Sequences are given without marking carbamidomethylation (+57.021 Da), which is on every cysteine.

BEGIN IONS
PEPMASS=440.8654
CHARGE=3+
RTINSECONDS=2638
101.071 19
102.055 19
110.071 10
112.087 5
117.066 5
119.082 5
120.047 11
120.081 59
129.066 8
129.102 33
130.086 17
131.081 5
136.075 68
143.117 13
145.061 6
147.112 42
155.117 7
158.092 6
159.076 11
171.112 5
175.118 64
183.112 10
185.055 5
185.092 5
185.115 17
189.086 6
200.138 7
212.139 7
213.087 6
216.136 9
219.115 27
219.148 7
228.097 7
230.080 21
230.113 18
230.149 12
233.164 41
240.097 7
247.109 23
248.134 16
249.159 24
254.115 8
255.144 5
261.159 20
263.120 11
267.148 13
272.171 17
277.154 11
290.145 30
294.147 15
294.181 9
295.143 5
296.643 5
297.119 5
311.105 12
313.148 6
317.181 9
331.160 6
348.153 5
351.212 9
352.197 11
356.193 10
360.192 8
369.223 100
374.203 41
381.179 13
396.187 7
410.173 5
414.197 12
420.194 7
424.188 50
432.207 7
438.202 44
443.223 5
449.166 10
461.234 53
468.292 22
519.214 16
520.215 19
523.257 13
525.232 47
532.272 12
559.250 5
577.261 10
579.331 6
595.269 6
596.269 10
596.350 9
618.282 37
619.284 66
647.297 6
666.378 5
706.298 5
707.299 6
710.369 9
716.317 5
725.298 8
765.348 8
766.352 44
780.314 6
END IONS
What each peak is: 136.075 -> imm Y; 461.234 -> y(5)-64; 424.188 -> b(3); 525.232 -> y(5); 438.202 -> y(4); 147.112 -> y(1); 374.203 -> y(4)-64; 129.102 -> y(1)-18; 249.159 -> a(2); 130.086 -> y(1)-17; 294.147 -> y(2); 523.257 -> b(4); 381.179 -> y(3); 532.272 -> y(6)-64; 230.149 -> y(2)-64; 277.154 -> b(2); 263.120 -> y(5)^2; 449.166 -> internal M(+15.99)VSD; 596.269 -> y(6); 317.181 -> y(3)-64; 254.115 -> y(5)-18^2; 360.192 -> b(3)-64; 420.194 -> y(4)-18; 780.314 -> y(8)-18; 707.299 -> b(6)-18; 647.297 -> y(7)-64; 410.173 -> internal YM(+15.99)V
Ranked matches:
#1 LYM(+15.99)VSDASGSM(+15.99)K [99%]
Molecular formula: C54H89N13O21S2 | Theoretical neutral mass: 1319.5737 Da | Precursor error: +0.5 ppm | Cleavages seen: 9 of 11 | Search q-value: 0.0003 | Protein match: Scinderin (Scin, Q60604)
Likely interfering peptide: TQTTYEQVPPR/3 at m/z 440.56, with 175.118 -> y(1); 230.113 -> b(2); 272.171 -> y(2); 331.160 -> b(3); 369.223 -> y(3); 432.207 -> b(4); 468.292 -> y(4); 595.269 -> b(5); 596.350 -> y(5)

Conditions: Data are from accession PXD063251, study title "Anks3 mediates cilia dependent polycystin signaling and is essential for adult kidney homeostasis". organism=Mus musculus. Sample details: strain: Pkd1 flox/flox; Pax8rtTA; TetOCre; material: primary kidney cell culture; extract: anti-Anks3 immunoprecipitate, 75 kDa gel band. The protease here was trypsin. Source instrument: Q Exactive Plus.